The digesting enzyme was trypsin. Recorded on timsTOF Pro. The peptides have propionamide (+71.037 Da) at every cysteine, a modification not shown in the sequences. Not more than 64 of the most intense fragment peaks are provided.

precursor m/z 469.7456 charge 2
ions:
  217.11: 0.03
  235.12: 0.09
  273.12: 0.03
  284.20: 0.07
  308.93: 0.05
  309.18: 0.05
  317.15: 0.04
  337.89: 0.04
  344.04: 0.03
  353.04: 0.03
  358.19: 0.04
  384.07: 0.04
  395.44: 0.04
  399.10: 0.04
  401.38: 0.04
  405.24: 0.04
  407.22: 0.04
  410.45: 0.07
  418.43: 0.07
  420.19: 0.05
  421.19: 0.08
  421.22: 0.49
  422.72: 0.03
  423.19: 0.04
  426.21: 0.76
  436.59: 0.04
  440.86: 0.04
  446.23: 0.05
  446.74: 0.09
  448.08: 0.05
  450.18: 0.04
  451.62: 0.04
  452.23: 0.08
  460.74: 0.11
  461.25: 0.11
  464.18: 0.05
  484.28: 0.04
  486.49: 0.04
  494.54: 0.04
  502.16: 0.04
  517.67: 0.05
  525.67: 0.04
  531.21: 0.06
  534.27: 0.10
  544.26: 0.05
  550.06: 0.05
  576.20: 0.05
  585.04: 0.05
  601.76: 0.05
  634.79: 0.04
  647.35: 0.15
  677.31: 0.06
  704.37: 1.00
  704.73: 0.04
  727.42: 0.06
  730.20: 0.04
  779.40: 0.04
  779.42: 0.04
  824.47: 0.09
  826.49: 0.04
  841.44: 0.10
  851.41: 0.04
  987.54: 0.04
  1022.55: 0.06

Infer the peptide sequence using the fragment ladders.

With m/z 469.7456 and charge 2+, the precursor has a neutral mass of 937.477 Da.

y series, C-terminal end first, starting from the mass of water plus a proton (19.018):
y 421.19: +402.17 = an unassigned stretch
y 534.27: +113.08 = L/I
y 647.35: +113.08 = L/I
y 704.37: +57.02 = G
y 841.44: +137.07 = H
Subtracting the last y ion from MH+: 97.04 = P

These singly charged ions give only part of the sequence: PHGLL{402.17}. Mass does not tell L from I, so L stands for either.

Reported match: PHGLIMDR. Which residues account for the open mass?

The gap of 402.17 is MDR, calculated 402.169.
Whole peptide: calculated 937.480 Da, measured 937.477.

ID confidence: 98%
Interpreted peaks: b2-H2O at 217.11; b2 at 235.12; y2-NH3 at 273.12; internal GLI at 284.20; y3 at 421.19; y7++ at 421.22; precursor-H2O++ at 460.74; precursor-H2O++ M+1 at 461.25; y4 at 534.27; y5 at 647.35; y6 at 704.37; y7 at 841.44